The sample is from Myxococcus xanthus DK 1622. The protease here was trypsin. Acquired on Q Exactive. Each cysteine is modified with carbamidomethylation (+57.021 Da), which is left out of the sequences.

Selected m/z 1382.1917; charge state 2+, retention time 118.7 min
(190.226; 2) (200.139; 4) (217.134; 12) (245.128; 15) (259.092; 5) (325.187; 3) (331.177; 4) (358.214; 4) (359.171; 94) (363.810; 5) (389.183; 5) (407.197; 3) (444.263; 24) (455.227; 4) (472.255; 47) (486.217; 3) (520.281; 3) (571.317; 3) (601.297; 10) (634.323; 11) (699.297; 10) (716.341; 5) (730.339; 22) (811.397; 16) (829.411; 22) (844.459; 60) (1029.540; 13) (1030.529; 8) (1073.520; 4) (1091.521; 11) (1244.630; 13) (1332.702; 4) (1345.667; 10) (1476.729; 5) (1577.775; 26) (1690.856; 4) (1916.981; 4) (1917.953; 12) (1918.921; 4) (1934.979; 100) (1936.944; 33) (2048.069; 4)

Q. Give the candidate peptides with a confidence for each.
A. EEVPFNIPFITMTSQGQPLNIEMK
Probability correct: 99%

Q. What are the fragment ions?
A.
ion	m/z
int. PF-CO	217.134
int. PF	245.128
b2	259.092
int. NIP	325.187
int. IPF	358.214
int. PFN	359.171
y3-H2O	389.183
y3	407.197
int. PFNI	472.255
y4	520.281
y5	634.323
b6-NH3	699.297
b7-H2O	811.397
b7	829.411
y7	844.459
y9	1029.540
b9	1073.520
y11	1244.630
y12	1345.667
y13	1476.729
y14	1577.775
y15	1690.856
y17-H2O	1916.981
y17-NH3	1917.953
y17	1934.979
y18	2048.069

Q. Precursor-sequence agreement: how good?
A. By calculation the m/z is 1382.1902, which means an error of +1.1 ppm.

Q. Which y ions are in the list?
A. y3, y4, y5, y7, y9, y11, y12, y13, y14, y15, y17 and y18.

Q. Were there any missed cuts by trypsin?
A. None were missed.

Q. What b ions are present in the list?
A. b2, b7 and b9.